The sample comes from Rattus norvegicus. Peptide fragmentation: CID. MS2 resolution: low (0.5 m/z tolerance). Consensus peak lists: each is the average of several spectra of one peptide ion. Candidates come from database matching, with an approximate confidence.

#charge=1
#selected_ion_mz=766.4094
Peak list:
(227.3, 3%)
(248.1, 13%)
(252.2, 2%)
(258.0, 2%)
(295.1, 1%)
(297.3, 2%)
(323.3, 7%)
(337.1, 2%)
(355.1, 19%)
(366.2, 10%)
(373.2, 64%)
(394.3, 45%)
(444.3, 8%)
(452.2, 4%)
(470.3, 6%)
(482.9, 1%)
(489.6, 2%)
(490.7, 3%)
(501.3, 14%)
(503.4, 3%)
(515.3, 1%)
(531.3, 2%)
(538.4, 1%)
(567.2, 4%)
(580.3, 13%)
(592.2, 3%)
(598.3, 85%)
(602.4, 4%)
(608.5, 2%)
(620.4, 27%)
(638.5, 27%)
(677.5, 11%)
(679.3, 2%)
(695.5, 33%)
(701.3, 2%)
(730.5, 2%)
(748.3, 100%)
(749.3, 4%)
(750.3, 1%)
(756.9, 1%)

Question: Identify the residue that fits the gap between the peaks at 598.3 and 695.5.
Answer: The difference is 97.2, which corresponds to proline (P), residue mass 97.1.

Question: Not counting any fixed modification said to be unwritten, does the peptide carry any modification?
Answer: Nope.

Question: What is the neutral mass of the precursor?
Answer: Evaluating 1 × (m/z − 1.00728) gives 765.402 Da.

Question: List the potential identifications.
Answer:
* APPGAPEK	99%

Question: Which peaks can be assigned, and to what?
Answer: 366.2 = a5 | 373.2 = y3 | 394.3 = b5 | 444.3 = y4 | 501.3 = y5 | 580.3 = y6-18 | 598.3 = y6 | 602.4 = b7-18 | 620.4 = b7 | 677.5 = y7-18 | 695.5 = y7